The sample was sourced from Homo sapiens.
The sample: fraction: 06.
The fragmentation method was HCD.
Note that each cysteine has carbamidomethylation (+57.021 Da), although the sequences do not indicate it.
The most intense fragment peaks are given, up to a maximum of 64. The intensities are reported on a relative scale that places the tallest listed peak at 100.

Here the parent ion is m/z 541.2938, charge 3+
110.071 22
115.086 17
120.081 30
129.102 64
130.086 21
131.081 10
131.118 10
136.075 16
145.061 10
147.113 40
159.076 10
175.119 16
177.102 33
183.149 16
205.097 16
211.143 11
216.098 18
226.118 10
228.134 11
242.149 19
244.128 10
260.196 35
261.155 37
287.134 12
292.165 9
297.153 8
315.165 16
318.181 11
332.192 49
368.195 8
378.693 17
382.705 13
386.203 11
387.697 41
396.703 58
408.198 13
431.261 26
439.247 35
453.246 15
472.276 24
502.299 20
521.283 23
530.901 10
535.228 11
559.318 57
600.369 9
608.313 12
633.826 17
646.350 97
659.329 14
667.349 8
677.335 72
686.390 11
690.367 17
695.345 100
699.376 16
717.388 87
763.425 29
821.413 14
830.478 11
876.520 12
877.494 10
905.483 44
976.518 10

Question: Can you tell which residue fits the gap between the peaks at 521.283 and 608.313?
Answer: The difference is 87.030, which corresponds to serine (S), residue mass 87.032.

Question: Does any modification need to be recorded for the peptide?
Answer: No, none.

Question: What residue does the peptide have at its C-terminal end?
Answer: K, lysine.

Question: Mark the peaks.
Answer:
147.11 → y1 +K
261.16 → y2 +N
131.08 → y2²⁺
332.19 → y3 +A
431.26 → y4 +V
502.30 → y5 +A
559.32 → y6 +G
646.35 → y7 +S
717.39 → y8 +A
830.48 → y9 +L
408.20 → b5
521.28 → b6 +L
608.31 → b7 +S
695.35 → b8 +S
396.70 → b9²⁺ +P
905.48 → b10 +L
453.25 → b10²⁺
976.52 → b11 +A
129.10 → y1-H2O
130.09 → y1-NH3
244.13 → y2-NH3
315.17 → y3-NH3
699.38 → y8-H2O
677.34 → b8-H2O
387.70 → b9-H2O²⁺
667.35 → a8
877.49 → a10
145.06 → internal SG
159.08 → internal AS
183.15 → internal PL-CO
211.14 → internal PL
216.10 → internal ASG
228.13 → internal GAV
242.15 → internal AVA
287.13 → internal ASGA
110.07 → H immonium

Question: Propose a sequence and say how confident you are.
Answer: GGGVHLSSPLASGAVANK [99%]